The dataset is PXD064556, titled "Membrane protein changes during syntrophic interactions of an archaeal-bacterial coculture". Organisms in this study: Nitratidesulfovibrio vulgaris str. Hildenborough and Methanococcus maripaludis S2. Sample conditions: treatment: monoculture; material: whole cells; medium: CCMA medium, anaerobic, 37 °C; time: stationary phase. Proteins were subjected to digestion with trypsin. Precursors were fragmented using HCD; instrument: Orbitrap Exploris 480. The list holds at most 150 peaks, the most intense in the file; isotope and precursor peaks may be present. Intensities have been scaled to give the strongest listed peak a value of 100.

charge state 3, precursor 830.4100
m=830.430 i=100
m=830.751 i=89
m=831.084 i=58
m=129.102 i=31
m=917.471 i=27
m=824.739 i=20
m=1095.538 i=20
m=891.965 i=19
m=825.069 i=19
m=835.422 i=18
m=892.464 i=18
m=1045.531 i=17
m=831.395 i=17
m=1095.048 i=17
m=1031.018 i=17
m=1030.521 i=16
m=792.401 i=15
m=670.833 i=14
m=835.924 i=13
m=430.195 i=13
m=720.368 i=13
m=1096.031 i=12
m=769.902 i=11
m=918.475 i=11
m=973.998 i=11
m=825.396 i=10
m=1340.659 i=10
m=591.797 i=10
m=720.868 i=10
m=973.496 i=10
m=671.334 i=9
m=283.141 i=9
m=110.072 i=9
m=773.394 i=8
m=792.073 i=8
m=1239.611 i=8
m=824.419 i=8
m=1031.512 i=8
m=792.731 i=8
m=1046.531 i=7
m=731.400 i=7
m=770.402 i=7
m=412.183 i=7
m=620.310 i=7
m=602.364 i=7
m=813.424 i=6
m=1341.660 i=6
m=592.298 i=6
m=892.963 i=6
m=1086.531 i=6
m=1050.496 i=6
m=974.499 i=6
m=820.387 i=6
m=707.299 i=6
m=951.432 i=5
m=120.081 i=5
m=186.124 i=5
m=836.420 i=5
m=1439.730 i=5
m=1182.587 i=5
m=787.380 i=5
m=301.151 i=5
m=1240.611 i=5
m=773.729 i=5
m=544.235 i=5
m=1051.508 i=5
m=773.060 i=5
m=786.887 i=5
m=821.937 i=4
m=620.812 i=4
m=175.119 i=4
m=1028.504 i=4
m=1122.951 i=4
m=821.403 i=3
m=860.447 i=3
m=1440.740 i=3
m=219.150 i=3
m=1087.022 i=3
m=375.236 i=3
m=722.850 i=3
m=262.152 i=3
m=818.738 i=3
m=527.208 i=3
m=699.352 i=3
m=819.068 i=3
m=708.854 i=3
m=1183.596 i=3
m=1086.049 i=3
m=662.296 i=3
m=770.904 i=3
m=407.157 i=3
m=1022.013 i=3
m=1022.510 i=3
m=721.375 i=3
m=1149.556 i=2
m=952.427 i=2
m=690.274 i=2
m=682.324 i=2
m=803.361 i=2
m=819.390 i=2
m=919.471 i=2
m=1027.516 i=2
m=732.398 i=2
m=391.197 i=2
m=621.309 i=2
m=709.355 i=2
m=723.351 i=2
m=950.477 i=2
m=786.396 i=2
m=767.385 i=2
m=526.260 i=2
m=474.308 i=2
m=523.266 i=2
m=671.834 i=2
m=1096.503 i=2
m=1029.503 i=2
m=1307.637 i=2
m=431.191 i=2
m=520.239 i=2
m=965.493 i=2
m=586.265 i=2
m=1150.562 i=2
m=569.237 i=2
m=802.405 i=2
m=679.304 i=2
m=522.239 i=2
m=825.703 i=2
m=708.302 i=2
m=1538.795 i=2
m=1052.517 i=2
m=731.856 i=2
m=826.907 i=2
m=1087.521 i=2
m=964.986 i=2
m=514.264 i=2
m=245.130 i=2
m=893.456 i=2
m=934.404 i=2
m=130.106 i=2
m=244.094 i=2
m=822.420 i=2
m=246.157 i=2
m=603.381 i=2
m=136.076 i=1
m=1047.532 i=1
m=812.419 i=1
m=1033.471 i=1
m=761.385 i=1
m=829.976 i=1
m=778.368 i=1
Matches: {"DGKENYLMVVTGHQGEEGAVLSR": "confident"}
Modified residues: none
Molecular formula: C105H169N31O37S
Calculated monoisotopic mass: 2488.2016 Da
Mass error: +2.6 ppm
Matched intensity: 61%
Backbone bonds with an ion: 21 of 22
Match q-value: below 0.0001
Source protein: Ribonuclease J (rnj, Q6M173)
Precursor neutral mass: 2488.208 Da
Residues whose order the peaks leave open: G18-A19
Peaks accounted for:
mz,ion
110.072,imm(H)
136.076,imm(Y)
175.119,y1+
186.124,int. GK
244.094,int. EN
262.152,y2+
283.141,b3-H2O+
301.151,b3+
375.236,y3+
391.197,int. NYL
407.157,int. ENY
412.183,b4-H2O+
430.195,b4+
474.308,y4+
514.264,y10-H2O++
520.239,int. ENYL
522.239,int. NYLM
523.266,y10++
527.208,b5-NH3+
544.235,b5+
591.797,y11++
592.298,y11++ iso1
602.364,y6+
620.310,y12++
620.812,y12++ iso1
621.309,y12++ iso2
670.833,y13++
671.334,y13++ iso1
671.834,y13++ iso2
679.304,a6+
690.274,b6-NH3+
707.299,b6+
708.302,b6+ iso1
720.368,y14++
720.868,y14++ iso1
721.375,y14++ iso2
722.850,b13++
723.351,b13++ iso1
731.400,y7+
732.398,y7+ iso1
761.385,y15-NH3++
769.902,y15++
770.402,y15++ iso1
770.904,y15++ iso2
773.060,y21+++
773.394,y21+++ iso1
773.729,y21+++ iso2
778.368,b14-NH3++
786.887,b14++
792.073,y22+++
792.401,y22+++ iso1
792.731,y22+++ iso2
803.361,b7-NH3+
820.387,b7+
824.739,prec-NH3+++
825.069,prec-NH3+++ iso1
825.396,prec-NH3+++ iso2
826.907,y16-NH3++
835.422,y16++
835.924,y16++ iso1
836.420,y16++ iso2
860.447,y8+
891.965,y17++
892.464,y17++ iso1
892.963,y17++ iso2
917.471,y9+
918.475,y9+ iso1
919.471,y9+ iso2
934.404,b8-NH3+
951.432,b8+
964.986,y18-NH3++
965.493,y18-NH3++ iso1
973.496,y18++
973.998,y18++ iso1
974.499,y18++ iso2
1022.013,y19-NH3++
1022.510,y19-NH3++ iso1
1027.516,y10-H2O+
1028.504,y10-NH3+
1029.503,y10-NH3+ iso1
1030.521,y19++
1031.018,y19++ iso1
1031.512,y19++ iso2
1033.471,b9-NH3+
1045.531,y10+
1046.531,y10+ iso1
1047.532,y10+ iso2
1050.496,b9+
1051.508,b9+ iso1
1052.517,b9+ iso2
1086.531,y20-NH3++
1095.048,y20++
1149.556,b10+
1150.562,b10+ iso1
1182.587,y11+
1183.596,y11+ iso1
1239.611,y12+
1240.611,y12+ iso1
1307.637,b12+
1340.659,y13+
1341.660,y13+ iso1
1439.730,y14+
1440.740,y14+ iso1
1538.795,y15+